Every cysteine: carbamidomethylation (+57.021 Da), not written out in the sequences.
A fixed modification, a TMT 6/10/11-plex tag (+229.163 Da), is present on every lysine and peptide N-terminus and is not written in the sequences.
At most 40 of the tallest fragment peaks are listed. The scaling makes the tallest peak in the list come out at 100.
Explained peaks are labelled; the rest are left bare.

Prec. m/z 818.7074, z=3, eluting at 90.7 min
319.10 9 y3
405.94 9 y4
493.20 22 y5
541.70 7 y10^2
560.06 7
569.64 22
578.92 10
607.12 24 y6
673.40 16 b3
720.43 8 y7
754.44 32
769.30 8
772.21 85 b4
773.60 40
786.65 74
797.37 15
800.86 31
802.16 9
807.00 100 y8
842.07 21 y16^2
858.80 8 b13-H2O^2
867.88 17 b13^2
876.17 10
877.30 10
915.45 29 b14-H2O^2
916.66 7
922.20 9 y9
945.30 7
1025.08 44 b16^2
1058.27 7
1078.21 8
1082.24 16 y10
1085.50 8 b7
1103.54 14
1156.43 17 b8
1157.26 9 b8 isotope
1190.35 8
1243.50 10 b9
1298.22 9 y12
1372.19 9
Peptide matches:
1. QWEVPDTASECDSLNSSSGR (99%)
Molecular formula: C97[13C]4H157N28[15N]O40S
Monoisotopic mass: 2453.0968 Da
Matched intensity: 60%
Bonds covered: 13 of 19
Source protein: Stromal interaction molecule 2 (Stim2, P83093)
Location: 587-606
Species: Mus musculus
Measured neutral mass: 2453.100 Da

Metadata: Organisms in this study: Homo sapiens and Mus musculus. Conditions of this sample: material: hippocampus; tmt channels: Ubqln2 knockout and wild type littermates mixed; method: TMT10-plex SPS-MS3, Orbitrap Fusion; fraction: 8. Enzyme used for proteolysis: trypsin. Ions fragmented via CID. Expect fragment mass errors of up to 0.5 m/z.